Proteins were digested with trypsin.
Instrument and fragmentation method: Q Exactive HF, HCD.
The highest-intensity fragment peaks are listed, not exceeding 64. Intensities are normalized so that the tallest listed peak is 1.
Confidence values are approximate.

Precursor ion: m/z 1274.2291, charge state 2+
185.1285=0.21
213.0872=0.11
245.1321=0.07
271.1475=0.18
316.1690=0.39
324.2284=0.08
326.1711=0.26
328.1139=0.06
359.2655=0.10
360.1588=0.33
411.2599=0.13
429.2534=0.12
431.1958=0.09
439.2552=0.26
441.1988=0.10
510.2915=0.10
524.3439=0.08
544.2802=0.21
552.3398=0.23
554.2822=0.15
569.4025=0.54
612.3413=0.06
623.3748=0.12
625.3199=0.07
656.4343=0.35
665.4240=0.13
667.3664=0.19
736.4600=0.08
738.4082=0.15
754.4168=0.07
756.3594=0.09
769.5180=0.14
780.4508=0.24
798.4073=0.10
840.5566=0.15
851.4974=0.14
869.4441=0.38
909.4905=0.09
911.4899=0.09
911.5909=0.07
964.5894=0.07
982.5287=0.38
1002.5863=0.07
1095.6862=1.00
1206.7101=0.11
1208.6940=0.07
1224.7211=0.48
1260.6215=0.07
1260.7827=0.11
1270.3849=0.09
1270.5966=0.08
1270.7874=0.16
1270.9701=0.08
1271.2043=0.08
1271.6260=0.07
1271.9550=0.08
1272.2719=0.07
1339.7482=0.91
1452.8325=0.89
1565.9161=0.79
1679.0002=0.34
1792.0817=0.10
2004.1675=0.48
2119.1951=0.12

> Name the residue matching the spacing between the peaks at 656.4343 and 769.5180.
For a gap of 113.0837, the match is leucine or isoleucine (L/I), with residue mass 113.0841.

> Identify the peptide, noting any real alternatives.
{"ALMLDPDLLLLDEPSAALSPILVK": 0.90}

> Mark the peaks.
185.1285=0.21 b2+
213.0872=0.11 internal DP
245.1321=0.07 internal LM
271.1475=0.18 n/a
316.1690=0.39 b3+
324.2284=0.08 internal PIL
326.1711=0.26 internal LDP
328.1139=0.06 internal DPD
359.2655=0.10 y3+
360.1588=0.33 internal MLD
411.2599=0.13 internal LSPI
429.2534=0.12 b4+
431.1958=0.09 n/a
439.2552=0.26 internal PDLL
441.1988=0.10 internal LDPD
510.2915=0.10 n/a
524.3439=0.08 n/a
544.2802=0.21 b5+
552.3398=0.23 internal PDLLL
554.2822=0.15 n/a
569.4025=0.54 y5+
612.3413=0.06 n/a
623.3748=0.12 n/a
625.3199=0.07 n/a
656.4343=0.35 y6+
665.4240=0.13 internal PDLLLL
667.3664=0.19 n/a
736.4600=0.08 n/a
738.4082=0.15 n/a
754.4168=0.07 n/a
756.3594=0.09 b7+
769.5180=0.14 y7+
780.4508=0.24 n/a
798.4073=0.10 n/a
840.5566=0.15 y8+
851.4974=0.14 n/a
869.4441=0.38 b8+
909.4905=0.09 n/a
911.4899=0.09 n/a
911.5909=0.07 y9+
964.5894=0.07 n/a
982.5287=0.38 b9+
1002.5863=0.07 y19++
1095.6862=1.00 y11+
1206.7101=0.11 y12-H2O+
1208.6940=0.07 b11+
1224.7211=0.48 y12+
1260.6215=0.07 n/a
1260.7827=0.11 n/a
1270.3849=0.09 n/a
1270.5966=0.08 n/a
1270.7874=0.16 n/a
1270.9701=0.08 n/a
1271.2043=0.08 n/a
1271.6260=0.07 n/a
1271.9550=0.08 n/a
1272.2719=0.07 n/a
1339.7482=0.91 y13+
1452.8325=0.89 y14+
1565.9161=0.79 y15+
1679.0002=0.34 y16+
1792.0817=0.10 y17+
2004.1675=0.48 y19+
2119.1951=0.12 y20+

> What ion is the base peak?
m/z 1095.6862 is y11+: the last 11 residues (PSAALSPILVK), charge 1+.

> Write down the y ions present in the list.
y3, y5, y6, y7, y8, y9, y11, y12, y13, y14, y15, y16, y17, y19 and y20.

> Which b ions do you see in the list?
b2, b3, b4, b5, b7, b8, b9 and b11.